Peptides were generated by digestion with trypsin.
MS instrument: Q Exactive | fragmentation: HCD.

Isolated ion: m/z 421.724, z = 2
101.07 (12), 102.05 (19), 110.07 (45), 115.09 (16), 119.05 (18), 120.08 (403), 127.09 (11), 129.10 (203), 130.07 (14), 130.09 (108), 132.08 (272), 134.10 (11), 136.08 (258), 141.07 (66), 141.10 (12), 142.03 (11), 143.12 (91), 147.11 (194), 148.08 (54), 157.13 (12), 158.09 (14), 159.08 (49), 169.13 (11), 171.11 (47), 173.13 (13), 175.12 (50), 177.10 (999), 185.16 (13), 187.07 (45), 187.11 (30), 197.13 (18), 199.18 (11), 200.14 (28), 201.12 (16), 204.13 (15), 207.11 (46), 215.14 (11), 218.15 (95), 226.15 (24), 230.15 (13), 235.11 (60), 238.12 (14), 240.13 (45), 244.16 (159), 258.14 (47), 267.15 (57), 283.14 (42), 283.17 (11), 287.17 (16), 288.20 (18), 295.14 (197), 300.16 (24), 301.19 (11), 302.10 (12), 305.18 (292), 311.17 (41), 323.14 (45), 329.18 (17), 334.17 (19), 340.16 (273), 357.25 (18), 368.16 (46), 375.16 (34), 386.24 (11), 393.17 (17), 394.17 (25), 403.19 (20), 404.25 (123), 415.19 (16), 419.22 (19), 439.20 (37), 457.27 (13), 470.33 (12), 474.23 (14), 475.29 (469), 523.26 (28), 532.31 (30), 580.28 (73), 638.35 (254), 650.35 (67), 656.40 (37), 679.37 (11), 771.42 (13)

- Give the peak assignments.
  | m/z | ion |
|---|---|
| 147.11 | y_1 |
| 218.15 | y_2 |
| 305.18 | y_3 |
| 404.25 | y_4 |
| 475.29 | y_5 |
| 638.35 | y_6 |
| 368.16 | b_2 |
| 439.20 | b_3 |
| 129.10 | y_1-H2O |
| 130.09 | y_1-NH3 |
| 200.14 | y_2-H2O |
| 201.12 | y_2-NH3 |
| 287.17 | y_3-H2O |
| 386.24 | y_4-H2O |
| 457.27 | y_5-H2O |
| 177.10 | a_1 |
| 340.16 | a_2 |
| 141.07 | internal SA-H2O |
| 143.12 | internal AV-CO |
| 159.08 | internal SA |
| 171.11 | internal AV |
| 187.11 | internal VS |
| 207.11 | internal YA-CO |
| 235.11 | internal YA |
| 240.13 | internal AVS-H2O |
| 258.14 | internal AVS |
| 329.18 | internal AVSA |
| 334.17 | internal YAV |
| 120.08 | imm(F) |
| 136.08 | imm(Y) |

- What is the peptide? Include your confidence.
  (cam)-FYAVSAK (prob. 0.85); another sequence or form (prob. 0.15)

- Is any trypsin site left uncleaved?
  None present.

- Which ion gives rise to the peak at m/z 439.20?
  m/z 439.20 is identified as b_3, representing the first 3 residues (FYA), charge 1+.